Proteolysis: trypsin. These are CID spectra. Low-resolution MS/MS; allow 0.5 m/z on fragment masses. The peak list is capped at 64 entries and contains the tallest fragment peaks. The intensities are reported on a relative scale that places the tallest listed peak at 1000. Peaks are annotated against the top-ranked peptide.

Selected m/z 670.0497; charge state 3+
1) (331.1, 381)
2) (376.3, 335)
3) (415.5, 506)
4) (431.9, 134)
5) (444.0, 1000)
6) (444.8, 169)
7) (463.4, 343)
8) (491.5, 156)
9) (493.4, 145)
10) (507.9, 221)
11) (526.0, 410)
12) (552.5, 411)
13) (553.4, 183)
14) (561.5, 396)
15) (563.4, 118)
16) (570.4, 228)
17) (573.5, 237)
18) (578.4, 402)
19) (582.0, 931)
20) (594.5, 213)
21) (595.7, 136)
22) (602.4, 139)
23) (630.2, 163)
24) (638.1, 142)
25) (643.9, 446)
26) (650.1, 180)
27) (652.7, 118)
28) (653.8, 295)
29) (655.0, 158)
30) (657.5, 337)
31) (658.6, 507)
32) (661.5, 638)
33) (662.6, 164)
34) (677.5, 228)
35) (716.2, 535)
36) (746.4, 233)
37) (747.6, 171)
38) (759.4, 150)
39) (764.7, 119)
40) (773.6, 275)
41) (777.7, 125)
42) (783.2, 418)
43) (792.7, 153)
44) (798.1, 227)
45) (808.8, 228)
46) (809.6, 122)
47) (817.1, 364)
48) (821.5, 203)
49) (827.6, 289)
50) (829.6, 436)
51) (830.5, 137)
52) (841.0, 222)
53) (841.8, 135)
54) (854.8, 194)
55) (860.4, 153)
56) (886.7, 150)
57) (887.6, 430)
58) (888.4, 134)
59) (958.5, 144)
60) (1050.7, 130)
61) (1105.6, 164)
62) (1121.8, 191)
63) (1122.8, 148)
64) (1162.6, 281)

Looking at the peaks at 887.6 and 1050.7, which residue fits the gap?
The residue mass of tyrosine (Y) is 163.1, which matches the gap of 163.1.

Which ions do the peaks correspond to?
376.3 y1 | 463.4 y2 | 526.0 y7²⁺ | 552.5 b8-H2O²⁺ | 561.5 b8²⁺ | 578.4 y3 | 677.5 y4 | 716.2 b11²⁺ | 764.7 b12-H2O²⁺ | 773.6 b12²⁺ or y5-NH3 | 817.1 b13²⁺ | 827.6 b6-H2O | 887.6 y6 | 888.4 y6 M+1 | 958.5 b7 | 1050.7 y7 | 1121.8 b8 | 1122.8 b8 M+1

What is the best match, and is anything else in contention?
TK(+229.16)PDSSIYPLVDSK(+229.16) - 99%

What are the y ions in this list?
y1, y2, y3, y4, y6 and y7.

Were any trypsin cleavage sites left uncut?
No, none.